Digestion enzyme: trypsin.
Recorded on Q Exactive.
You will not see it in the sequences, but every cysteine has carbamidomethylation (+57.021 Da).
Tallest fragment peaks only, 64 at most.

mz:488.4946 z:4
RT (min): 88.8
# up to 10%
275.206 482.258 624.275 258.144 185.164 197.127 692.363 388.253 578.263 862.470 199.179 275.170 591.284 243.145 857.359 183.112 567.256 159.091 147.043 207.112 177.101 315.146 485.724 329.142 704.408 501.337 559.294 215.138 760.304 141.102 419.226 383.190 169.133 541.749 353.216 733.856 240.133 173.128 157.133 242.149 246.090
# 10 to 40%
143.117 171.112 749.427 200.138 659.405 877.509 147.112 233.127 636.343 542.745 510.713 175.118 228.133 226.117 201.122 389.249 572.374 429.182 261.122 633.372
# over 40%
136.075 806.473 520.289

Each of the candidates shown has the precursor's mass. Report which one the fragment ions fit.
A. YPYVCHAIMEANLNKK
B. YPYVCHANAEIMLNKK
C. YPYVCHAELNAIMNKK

C; YPYVCHAELNAIMNKK. For the b and y ions, the match counts are 4 for A, 5 for B and 10 for C.

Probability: 99%
Ion assignments: 136.08 -> Y immonium, 520.29 -> y4, 147.11 -> y1, 233.13 -> a2, 510.71 -> b8²⁺, 389.25 -> y3, 261.12 -> b2, 633.37 -> y5, 275.21 -> y2, 624.28 -> b10²⁺, 567.26 -> b9²⁺, 704.41 -> y6